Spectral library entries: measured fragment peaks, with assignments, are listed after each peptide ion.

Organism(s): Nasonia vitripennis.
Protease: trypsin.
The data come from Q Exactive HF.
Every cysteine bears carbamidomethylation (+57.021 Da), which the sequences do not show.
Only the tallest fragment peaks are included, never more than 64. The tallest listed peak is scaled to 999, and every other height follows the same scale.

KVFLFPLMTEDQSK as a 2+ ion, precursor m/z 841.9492
120.081 265 Imm-F
129.102 763 y1-H2O
130.086 93 y1-NH3
136.076 290
147.113 164 y1
175.119 120
183.149 109
185.165 63
197.164 67
200.139 76
201.123 205
211.143 67 b2-NH3
225.098 63
228.171 112 b2
229.118 189
231.149 212
233.165 89 FL-CO internal
234.145 99 y2
237.134 86
247.143 87 VF internal
261.160 164 FL internal
279.098 78
328.187 114
347.244 95 a3
357.227 62 b3-H2O
360.229 68 VFL internal
362.204 80 y3
375.239 80 b3
408.229 81 FLF internal
419.240 93
460.328 147 a4
477.227 101 y4
486.294 75
488.323 109 b4
590.354 69
603.772 74
605.367 104
607.394 193 a5
635.392 203 b5
673.288 67
687.301 88 PLMTED internal
707.321 126 y6
786.372 126
838.357 118 y7
853.413 139
859.417 183
924.444 81
946.566 91
949.436 99
951.458 76
995.484 78
998.480 82
1030.487 68 y9-H2O
1031.471 71 y9-NH3
1048.497 999 y9
1075.610 107
1096.526 135
1145.520 78
1195.567 414 y10
1198.656 93
1206.542 99
1243.591 107
1308.657 118 y11
1455.725 227 y12
Confidence: 0.90

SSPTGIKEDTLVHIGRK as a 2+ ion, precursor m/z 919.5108
129.102 151 y1-H2O
175.118 128
199.109 56 PT internal
204.087 30
272.171 545
292.127 33
315.204 90
341.217 66
360.233 197 y3
369.214 42 PTGI internal
412.182 86 b5-H2O
430.194 105 b5
473.320 77 y4
507.262 32
515.287 33
525.267 91 b6-H2O
543.277 97 b6
598.292 90
610.377 246 y5
648.377 101 y11++
666.371 37
666.884 35
700.404 33
709.448 70 y6
733.423 115 y13++
733.940 58
756.884 31
757.383 67
759.437 62
763.921 40
764.418 76
765.385 999
768.423 85
771.434 33
784.362 36
800.411 67 b8
823.482 75 y15-H2O++
823.968 67 y15-NH3++
832.476 715 y15++
846.461 119 b16++
855.464 394
875.997 72 y16++
886.908 35
897.465 32
901.487 33
901.990 68
902.466 37
910.508 400 parent-H2O++
915.441 167 b9
923.574 272 y8
956.513 40
978.461 34
985.428 71
1020.579 32 y9-H2O
1038.615 120 y9
1039.602 39
1167.654 299 y10
1169.634 33
1228.664 197 b12
1295.745 354 y11
1365.699 69 b13
1465.880 77
1466.849 69
1478.795 73 b14
Confidence: 0.99

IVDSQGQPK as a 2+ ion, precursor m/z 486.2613
70.066 85 Imm-P
72.081 175 Imm-V
74.061 97
84.045 41 Imm-Q-NH3
84.081 195 Imm-K-NH3
86.097 999 Imm-L/I
101.071 104 Imm-Q
101.107 17 Imm-K
104.053 21
110.072 68
112.087 18
119.082 70
129.066 18
129.102 420 y1-H2O
130.086 69 y1-NH3
136.075 34
147.112 193 y1
157.133 52
171.112 43
173.128 17
175.119 99
185.165 935 a2
186.087 42 QG internal
195.074 26
199.180 90
200.138 19
213.159 258 b2
215.102 17 VD internal
215.138 17
215.283 16
226.154 48 y2-H2O
230.112 39
244.165 254 y2
255.145 45
274.185 46
297.117 19
313.113 17
328.186 44 b3
372.191 109
386.711 60
388.147 43 DSQG internal
405.171 18
429.245 80 y4
435.244 69
444.705 42
462.760 125
469.264 16
470.756 21
477.248 41
477.760 39
478.263 44
516.203 44
540.272 36 y5-NH3
557.302 43 y5
558.296 17
589.287 44
644.334 122 y6
740.338 47
741.347 70 y7-H2O
743.378 74
759.361 604 y7
772.422 59
858.428 103 y8
859.419 41
Confidence: 0.99

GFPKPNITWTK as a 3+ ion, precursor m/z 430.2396
102.055 29
110.071 42
120.081 896 Imm-F
129.102 936 y1-H2O
130.065 34
130.087 50 y1-NH3
136.076 148
143.118 29
147.113 108 y1
157.133 14
159.091 35 Imm-W
170.060 15
173.128 62
175.119 79
177.102 999 a2
187.144 58 IT-CO internal
197.129 44 IT-H2O internal
199.180 145
201.123 46
202.082 39
205.097 128 b2
212.103 51 PN internal
215.139 28 IT internal
226.117 25
226.155 294 PK internal
227.154 14
227.175 36
248.161 58 y2
255.147 14 b5-H2O++
272.173 15
283.144 35
284.195 25
288.134 15 TW internal
288.202 25
325.188 66 PNI internal
360.028 25
362.207 30 y9+++
401.286 29
408.223 24
422.230 27
426.234 45 PNIT internal
432.256 27
434.239 71 y3
462.266 42
471.291 24
494.285 71 y8++
516.290 115
526.331 30
535.286 87 y4
542.806 63 y9++
545.339 36
594.303 14
612.311 28 PNITW internal
632.372 177
646.369 34
648.366 28 y5
681.335 24
695.356 14
703.353 15
728.502 26
745.452 27
762.411 37 y6
841.457 28 y7-H2O
859.466 588 y7
Confidence: 0.99